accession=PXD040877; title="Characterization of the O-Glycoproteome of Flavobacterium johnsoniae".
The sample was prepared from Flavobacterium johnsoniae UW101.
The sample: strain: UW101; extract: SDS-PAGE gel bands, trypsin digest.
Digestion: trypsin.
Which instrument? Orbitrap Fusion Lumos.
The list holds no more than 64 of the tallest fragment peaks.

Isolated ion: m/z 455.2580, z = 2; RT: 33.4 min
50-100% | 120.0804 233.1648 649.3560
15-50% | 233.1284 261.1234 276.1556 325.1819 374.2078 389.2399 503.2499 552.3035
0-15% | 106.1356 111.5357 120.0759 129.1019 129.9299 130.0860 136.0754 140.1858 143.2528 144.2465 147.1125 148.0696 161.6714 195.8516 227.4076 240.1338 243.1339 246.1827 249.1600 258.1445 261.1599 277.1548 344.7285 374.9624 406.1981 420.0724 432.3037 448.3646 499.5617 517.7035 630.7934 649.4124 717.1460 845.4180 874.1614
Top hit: FIPYLEK
Probability correct: 0.98
Modifications: none | Calculated mass: 908.5008 Da | Error: +0.8 ppm | Explained intensity: 88% | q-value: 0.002 | Source protein: Phosphoenolpyruvate carboxylase (Fjoh_2806, A5FG47) | Order taken from the database: F1-I2
Annotated peaks: [(120.0804, "imm(F)"), (129.1019, "y1-H2O"), (130.0860, "y1-NH3"), (136.0754, "imm(Y)"), (147.1125, "y1"), (233.1284, "internal PY-CO"), (233.1648, "a2"), (243.1339, "internal LE"), (249.1600, "internal YL-CO"), (258.1445, "y2-H2O"), (261.1234, "internal PY"), (261.1599, "b2"), (276.1556, "y2"), (277.1548, "internal YL"), (325.1819, "y5++"), (374.2078, "internal IPY"), (389.2399, "y3"), (406.1981, "internal YLE"), (503.2499, "internal PYLE"), (552.3035, "y4"), (649.3560, "y5")]